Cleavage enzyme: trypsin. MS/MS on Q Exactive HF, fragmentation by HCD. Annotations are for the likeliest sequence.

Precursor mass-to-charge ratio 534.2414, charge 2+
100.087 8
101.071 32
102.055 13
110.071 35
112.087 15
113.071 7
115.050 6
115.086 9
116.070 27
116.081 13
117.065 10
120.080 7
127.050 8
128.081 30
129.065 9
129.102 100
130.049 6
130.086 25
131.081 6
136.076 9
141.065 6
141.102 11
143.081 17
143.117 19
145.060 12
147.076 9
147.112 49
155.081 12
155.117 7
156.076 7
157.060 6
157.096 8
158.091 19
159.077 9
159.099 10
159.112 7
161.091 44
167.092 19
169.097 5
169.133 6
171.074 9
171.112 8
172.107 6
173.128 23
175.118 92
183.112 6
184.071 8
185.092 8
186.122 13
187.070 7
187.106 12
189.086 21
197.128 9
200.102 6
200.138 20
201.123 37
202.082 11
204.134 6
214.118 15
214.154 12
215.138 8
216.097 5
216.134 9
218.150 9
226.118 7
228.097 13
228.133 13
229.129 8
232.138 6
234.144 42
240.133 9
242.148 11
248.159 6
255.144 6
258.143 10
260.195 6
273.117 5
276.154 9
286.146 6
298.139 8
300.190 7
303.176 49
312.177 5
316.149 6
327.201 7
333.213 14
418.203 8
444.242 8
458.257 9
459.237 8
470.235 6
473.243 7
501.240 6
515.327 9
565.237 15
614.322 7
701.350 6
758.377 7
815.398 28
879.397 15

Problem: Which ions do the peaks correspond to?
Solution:
101.071  imm. Q
112.087  imm. R-NH3
158.091  y1-NH3
161.091  a2
171.074  b2-H2O
175.118  y1
184.071  SGG-H2O internal
189.086  b2
202.082  SGG internal
228.097  b3-H2O
240.133  GSI-H2O internal
258.143  GSI internal
303.176  y2
418.203  y3
501.240  y4-CH4SO
565.237  y4
614.322  y5-CH4SO
701.350  y6-CH4SO
758.377  y7-CH4SO
815.398  y8-CH4SO
879.397  y8

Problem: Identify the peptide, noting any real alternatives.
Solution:
- TSGGSIM[Oxidation]DQR [0.99]

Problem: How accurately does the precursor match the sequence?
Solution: Referenced to the computed m/z of 534.2429, the error is -2.9 ppm.